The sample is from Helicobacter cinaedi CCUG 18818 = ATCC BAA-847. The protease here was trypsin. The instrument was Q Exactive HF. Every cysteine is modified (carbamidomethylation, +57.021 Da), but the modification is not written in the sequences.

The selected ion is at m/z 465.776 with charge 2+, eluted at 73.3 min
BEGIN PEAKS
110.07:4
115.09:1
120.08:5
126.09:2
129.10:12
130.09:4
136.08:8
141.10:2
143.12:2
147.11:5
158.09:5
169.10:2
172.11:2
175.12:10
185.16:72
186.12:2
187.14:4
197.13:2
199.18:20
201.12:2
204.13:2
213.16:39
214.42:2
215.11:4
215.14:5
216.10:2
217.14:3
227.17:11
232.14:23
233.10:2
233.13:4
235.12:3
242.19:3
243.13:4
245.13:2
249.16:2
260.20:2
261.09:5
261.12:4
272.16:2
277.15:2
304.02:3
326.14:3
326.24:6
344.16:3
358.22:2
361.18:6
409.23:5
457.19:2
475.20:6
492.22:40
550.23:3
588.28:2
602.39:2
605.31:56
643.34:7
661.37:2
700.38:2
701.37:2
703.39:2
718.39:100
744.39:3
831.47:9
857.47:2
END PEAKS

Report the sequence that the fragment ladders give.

Neutral precursor mass: 929.537 Da, from m/z 465.776 at charge 2+.

y series, read from the C-terminus, beginning at water plus a proton (19.018):
y1 175.12: +156.10 = R
y2 232.14: +57.02 = G
y3 361.18: +129.04 = E
y4 492.22: +131.04 = M
y5 605.31: +113.09 = L/I
y6 718.39: +113.08 = L/I
y7 831.47: +113.08 = L/I
From the end of the y ladder to the whole peptide (MH+): 99.07 = V

Reading from the N-terminal end, the b series starts at a proton (1.007):
b2 213.16: +212.15 = a gap consistent with L/I + V
b3 326.24: +113.08 = L/I

The match is VIIIMEGR (calculated mass 929.537 Da). The masses do not tell L from I, so that choice is not read from the ladders.

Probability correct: 99%
Ions assigned: 175.12: y1, 232.14: y2, 361.18: y3, 492.22: y4, 605.31: y5, 718.39: y6, 831.47: y7, 213.16: b2, 326.24: b3, 158.09: y1-NH3, 215.11: y2-NH3, 344.16: y3-NH3, 475.20: y4-NH3, 588.28: y5-NH3, 700.38: y6-H2O, 185.16: a2, 199.18: II-CO internal, 217.14: IM-CO internal, 227.17: II internal, 233.10: ME-CO internal, 245.13: IM internal, 261.09: ME internal, 358.22: IIM internal